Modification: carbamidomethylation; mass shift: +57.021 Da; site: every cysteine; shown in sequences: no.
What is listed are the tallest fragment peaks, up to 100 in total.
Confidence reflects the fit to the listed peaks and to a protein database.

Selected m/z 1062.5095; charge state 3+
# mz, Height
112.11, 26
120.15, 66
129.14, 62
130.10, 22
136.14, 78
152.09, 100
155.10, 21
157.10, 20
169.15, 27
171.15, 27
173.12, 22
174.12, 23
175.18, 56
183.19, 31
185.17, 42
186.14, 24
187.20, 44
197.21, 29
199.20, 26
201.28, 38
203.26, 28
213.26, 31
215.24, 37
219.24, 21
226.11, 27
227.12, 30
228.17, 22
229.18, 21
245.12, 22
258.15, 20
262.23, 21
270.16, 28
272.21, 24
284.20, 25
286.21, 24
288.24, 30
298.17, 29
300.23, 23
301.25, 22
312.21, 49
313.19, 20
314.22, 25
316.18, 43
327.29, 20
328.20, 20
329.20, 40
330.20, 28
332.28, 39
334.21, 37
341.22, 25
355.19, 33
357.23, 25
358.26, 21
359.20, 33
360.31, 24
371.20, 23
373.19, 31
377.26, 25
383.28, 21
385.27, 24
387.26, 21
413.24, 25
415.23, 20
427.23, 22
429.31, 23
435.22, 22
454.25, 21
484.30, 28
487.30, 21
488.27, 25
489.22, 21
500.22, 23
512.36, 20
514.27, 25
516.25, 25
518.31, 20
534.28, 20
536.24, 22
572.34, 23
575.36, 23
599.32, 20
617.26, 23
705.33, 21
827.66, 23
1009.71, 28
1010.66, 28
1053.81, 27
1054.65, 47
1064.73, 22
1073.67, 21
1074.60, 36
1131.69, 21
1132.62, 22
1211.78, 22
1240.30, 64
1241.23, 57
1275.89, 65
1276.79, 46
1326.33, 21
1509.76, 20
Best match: TTFADVAGCDEAKEEVAELVEYLREPSR via the M+1 peak
ID confidence: 90%
Calculated monoisotopic mass: 3183.5030 Da; Intensity explained: 23%; Protein's organism: Escherichia coli; Residues whose order the peaks leave open: F3-D5, D10-E11, A12-R24
Annotation: 120.15 = imm(F) | 136.14 = imm(Y) | 157.10 = y1-H2O+ | 175.18 = y1+ | 185.17 = b2-H2O+ | 203.26 = b2+ | 245.12 = y2-NH3+ or y4++ | 262.23 = y2+ | 341.22 = y3-H2O+ | 359.20 = y3+ | 488.27 = y4+ | 518.31 = b5-H2O+ | 536.24 = b5+ | 617.26 = b6-H2O+ | 1009.71 = y17++ | 1131.69 = y19++ | 1211.78 = y20++ | 1240.30 = y21++ | 1275.89 = y22++

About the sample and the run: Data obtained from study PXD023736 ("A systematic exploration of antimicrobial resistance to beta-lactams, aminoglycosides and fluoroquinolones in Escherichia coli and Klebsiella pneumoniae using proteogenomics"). The sample material stems from Escherichia coli. The sample: material: cell pellet; medium: Mueller-Hinton II broth; time: overnight culture. The digestion used trypsin. Fragment spectra were generated by HCD and measured on Orbitrap Fusion Lumos. Expect fragment mass errors of up to 0.5 m/z.